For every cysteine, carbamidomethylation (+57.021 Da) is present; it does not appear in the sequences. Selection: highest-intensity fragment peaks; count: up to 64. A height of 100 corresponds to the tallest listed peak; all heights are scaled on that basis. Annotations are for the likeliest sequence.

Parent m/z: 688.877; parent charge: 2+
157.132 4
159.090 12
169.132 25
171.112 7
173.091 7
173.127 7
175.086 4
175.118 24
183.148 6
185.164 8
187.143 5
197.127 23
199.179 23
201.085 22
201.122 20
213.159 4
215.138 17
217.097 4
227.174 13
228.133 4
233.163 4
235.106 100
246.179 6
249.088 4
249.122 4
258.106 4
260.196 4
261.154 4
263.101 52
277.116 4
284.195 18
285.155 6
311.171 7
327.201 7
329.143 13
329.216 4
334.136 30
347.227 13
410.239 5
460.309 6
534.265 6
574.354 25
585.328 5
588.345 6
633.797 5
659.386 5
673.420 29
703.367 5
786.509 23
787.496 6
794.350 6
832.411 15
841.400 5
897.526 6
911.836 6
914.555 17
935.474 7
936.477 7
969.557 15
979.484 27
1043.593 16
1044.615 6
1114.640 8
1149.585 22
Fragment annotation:
235.106  a2
263.101  b2
334.136  b3
673.420  y6
574.354  y5
197.127  LT-H2O internal
786.509  y7
201.085  AE internal
201.122  TV internal
914.555  y8
215.138  LT internal
1043.593  y9
329.143  AEQ internal
347.227  y3
185.164  LV-CO internal
1114.640  y10
173.091  AE-CO internal
327.201  LVN internal
173.127  TV-CO internal
246.179  y2
897.526  y8-NH3
460.309  y4
187.143  LT-CO internal
228.133  NL internal
213.159  LV internal
329.216  y3-H2O
258.106  EQ internal
Peptide: DFAEQLVNLTVK
Chance of being right: 0.99
Other possibilities: none
Elemental formula: C62H101N15O20; Monoisotopic mass: 1375.7347 Da; Bond coverage: 9 of 11; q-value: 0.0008; Measured neutral mass: 1375.739 Da

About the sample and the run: The sample was digested using trypsin. Spectrometer: Q Exactive.